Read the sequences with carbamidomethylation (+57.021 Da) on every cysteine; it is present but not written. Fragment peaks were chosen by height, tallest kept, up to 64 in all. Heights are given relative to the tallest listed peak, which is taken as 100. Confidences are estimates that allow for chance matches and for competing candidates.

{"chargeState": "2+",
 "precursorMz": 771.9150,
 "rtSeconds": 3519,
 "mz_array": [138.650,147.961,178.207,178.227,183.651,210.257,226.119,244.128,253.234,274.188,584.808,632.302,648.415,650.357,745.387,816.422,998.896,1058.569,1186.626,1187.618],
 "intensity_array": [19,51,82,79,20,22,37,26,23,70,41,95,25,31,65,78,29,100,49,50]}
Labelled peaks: {"274.188": "y2", "632.302": "y6", "745.387": "y7", "816.422": "y8", "1058.569": "y9", "1186.626": "y10", "650.357": "y11(2+)", "244.128": "b3", "584.808": "y10-H2O(2+)", "226.119": "b3-H2O"}
Candidate sequences:
1) GSVIQK[+114.0429]ALGGEDVR, 99%
Modified residues: a diglycine remnant of ubiquitin on K6 | Chemical formula: C64H111N21O23 | Monoisotopic mass: 1541.8162 Da | Mass error: -0.5 ppm | Cleavages seen: 7 of 13 | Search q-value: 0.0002 | Measured neutral mass: 1541.815 Da

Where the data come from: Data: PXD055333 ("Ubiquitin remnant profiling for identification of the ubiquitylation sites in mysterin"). The sample originates from Homo sapiens. The sample: strain: HEK293T; material: cells; extract: K-ε-GG ubiquitin remnant peptide enrichment. Protease: trypsin. These are HCD spectra acquired on Orbitrap Fusion Lumos.